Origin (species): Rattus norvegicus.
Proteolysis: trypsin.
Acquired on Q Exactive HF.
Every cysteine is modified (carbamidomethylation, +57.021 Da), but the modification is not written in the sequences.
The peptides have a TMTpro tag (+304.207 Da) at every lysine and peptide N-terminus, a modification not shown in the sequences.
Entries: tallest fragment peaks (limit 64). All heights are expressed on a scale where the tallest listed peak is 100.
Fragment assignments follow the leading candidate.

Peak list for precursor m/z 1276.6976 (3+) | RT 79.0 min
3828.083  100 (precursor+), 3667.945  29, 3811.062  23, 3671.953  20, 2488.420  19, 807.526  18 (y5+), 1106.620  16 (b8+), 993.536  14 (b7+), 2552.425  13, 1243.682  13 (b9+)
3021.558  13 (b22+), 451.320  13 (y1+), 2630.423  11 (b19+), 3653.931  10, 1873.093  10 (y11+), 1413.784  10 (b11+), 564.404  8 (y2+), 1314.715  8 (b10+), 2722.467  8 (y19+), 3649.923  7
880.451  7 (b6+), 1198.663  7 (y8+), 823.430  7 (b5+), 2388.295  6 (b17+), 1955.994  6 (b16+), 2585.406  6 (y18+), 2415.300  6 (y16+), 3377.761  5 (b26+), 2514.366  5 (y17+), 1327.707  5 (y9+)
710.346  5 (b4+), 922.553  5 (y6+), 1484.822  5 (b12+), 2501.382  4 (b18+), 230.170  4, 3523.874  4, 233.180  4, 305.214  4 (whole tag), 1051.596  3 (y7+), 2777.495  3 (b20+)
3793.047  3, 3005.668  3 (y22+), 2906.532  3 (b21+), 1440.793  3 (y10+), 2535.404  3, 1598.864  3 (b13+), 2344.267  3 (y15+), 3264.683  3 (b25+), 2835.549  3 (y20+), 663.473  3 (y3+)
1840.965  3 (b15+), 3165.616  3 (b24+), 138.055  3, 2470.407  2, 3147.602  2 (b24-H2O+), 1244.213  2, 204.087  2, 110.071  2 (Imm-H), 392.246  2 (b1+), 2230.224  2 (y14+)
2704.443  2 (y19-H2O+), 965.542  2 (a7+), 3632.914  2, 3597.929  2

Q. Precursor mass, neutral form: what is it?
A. The m/z less the proton mass (1.00728), all multiplied by 3, is 3827.071 Da.

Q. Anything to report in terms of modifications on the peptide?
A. No, there is none to report.

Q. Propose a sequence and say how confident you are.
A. SCGTIGLIHAVANNQDKLEFEDGSVLK
Estimated probability: 0.99

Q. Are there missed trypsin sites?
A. Yes: after K17 (1 in all).

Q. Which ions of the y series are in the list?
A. y1, y2, y3, y5, y6, y7, y8, y9, y10, y11, y14, y15, y16, y17, y18, y19, y20 and y22.